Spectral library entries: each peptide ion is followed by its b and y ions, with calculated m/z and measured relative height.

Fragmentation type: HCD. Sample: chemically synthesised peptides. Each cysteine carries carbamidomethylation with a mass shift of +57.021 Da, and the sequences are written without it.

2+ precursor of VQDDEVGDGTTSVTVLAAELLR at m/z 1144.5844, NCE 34
(175.119 19) y1
(228.134 29) b2
(288.203 8) y2
(343.161 11) b3
(401.287 15) y3
(458.188 8) b4
(530.330 6) y4
(587.231 18) b5
(601.367 15) y5
(672.404 26) y6
(686.299 3) b6
(785.488 28) y7
(884.556 10) y8
(985.604 40) y9
(1084.672 16) y10
(1171.704 28) y11
(1272.752 33) y12
(1373.800 14) y13
(1430.821 52) y14
(1545.848 21) y15
(1602.870 100) y16
(1701.938 23) y17
(1830.981 6) y18

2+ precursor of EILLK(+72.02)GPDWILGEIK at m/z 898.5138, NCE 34
(147.113 12) y1
(243.134 71) b2
(260.197 18) y2
(356.218 50) b3
(389.239 1) y3
(446.261 27) y4
(469.302 6) b4
(535.798 2) y9 2+
(559.345 38) y5
(664.366 5) y11 2+
(669.418 2) b5
(672.429 13) y6
(726.440 1) b6
(858.508 19) y7
(973.535 4) y8
(1070.588 30) y9
(1124.599 2) b9
(1127.609 100) y10
(1327.726 36) y11
(1440.810 12) y12
(1553.894 4) y13

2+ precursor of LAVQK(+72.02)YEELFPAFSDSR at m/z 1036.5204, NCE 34
(175.119 37) y1
(185.128 20) b2
(262.151 54) y2
(284.197 8) b3
(377.178 5) y3
(412.255 6) b4
(464.210 12) y4
(611.278 8) y5
(612.372 10) b5
(682.315 4) y6
(775.435 5) b6
(779.368 100) y7
(926.437 52) y8
(1033.520 7) b8
(1039.521 34) y9
(1168.563 37) y10
(1297.606 46) y11
(1460.669 63) y12
(1660.785 28) y13
(1788.844 4) y14